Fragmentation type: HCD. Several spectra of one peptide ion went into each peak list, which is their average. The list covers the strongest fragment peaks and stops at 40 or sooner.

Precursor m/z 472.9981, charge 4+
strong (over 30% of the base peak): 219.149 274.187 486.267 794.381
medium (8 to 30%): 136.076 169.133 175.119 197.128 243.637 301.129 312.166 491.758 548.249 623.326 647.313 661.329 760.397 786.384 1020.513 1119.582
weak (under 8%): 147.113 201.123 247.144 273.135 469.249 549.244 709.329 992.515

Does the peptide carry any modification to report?
No modifications to list.

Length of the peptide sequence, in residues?
The peptide has 15 residues.

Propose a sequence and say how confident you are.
{"FVERFDIPVYHPDVR": "firm, 99%"}

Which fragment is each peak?
175.119: y1
274.187: y2
486.267: y4
243.637: y4++
623.326: y5
312.166: y5++
786.384: y6
491.758: y8++
247.144: b2
794.381: b6
219.149: a2
169.133: int PV-CO
197.128: int PV
273.135: int YH-CO
301.129: int YH
548.249: int ERFD
709.329: int PVYHPD
136.076: imm(Y)
549.244: int ERFD iso1

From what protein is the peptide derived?
Dipeptidyl carboxypeptidase (dcp, P24171), residues 382 to 396.

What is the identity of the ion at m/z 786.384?
m/z 786.384 is labelled y6, which refers to the last 6 residues (YHPDVR), charge 1+.

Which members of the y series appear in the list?
y1, y2, y4, y5, y6 and y8.

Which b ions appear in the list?
b2 and b6.